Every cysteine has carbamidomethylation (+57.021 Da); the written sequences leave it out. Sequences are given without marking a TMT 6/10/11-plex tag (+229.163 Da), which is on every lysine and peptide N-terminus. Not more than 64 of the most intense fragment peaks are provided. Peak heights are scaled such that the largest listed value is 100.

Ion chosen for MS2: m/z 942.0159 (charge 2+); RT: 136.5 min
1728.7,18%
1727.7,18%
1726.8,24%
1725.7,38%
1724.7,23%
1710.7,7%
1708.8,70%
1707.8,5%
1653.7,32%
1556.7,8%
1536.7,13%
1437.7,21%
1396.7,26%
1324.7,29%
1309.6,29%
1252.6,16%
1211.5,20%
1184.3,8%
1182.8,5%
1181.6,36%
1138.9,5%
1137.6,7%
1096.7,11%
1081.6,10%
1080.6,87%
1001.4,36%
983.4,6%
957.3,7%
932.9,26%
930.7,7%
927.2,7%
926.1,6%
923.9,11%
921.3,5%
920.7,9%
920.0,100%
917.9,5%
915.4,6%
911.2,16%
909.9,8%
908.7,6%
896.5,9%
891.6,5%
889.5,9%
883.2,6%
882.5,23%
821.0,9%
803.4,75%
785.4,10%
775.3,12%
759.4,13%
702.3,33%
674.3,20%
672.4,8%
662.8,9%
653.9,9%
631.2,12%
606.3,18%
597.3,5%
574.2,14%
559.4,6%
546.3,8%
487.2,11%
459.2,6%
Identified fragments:
y5 559.4
y6 +L 672.4
y7 +L 785.4
y8 +P 882.5
y10 +PT 1080.6
y11 +T 1181.6
y12 +A 1252.6
y13 +G 1309.6
y14 +S 1396.7
y15 +C 1556.7
b2 +PC 487.2
b3 +S 574.2
b4 +G 631.2
b5 +A 702.3
b6 +T 803.4
b8 +PT 1001.4
b10 +PL 1211.5
b11 +L 1324.7
b12 +L 1437.7
b13 +V 1536.7
b15 +GD 1708.8
a2 459.2
a3 546.3
a5 674.3
a6 775.3
precursor-H2O++ 932.9
y10 iso1 1081.6
Sequence: PCSGATPTPLLLVGDR
Match confidence: confident, 99%
Chemical formula: C79[13C]4H140N21[15N]O25S
Monoisotopic mass: 1882.0185 Da
Mass error: -0.7 ppm
Matched intensity: 58%
Bonds covered: 13 of 15
Measured neutral mass: 1882.017 Da
Residues the ladder does not order: P7-T8, G14-D15

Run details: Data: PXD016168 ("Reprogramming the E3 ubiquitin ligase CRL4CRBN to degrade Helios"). Organism of origin: Homo sapiens. Recorded for this sample: run type: fraction series; strain: Jurkat; material: cells; health: T-cell acute lymphoblastic leukemia cell line; time: 4 hours; tmt channels: vehicle (DMSO) x3, ALV1 1 µM, ALV2 1 µM; fraction: 2. Protein digestion was performed with trypsin. Instrument: Orbitrap Fusion Lumos; fragmentation: CID. MS2 resolution: low (0.5 m/z tolerance).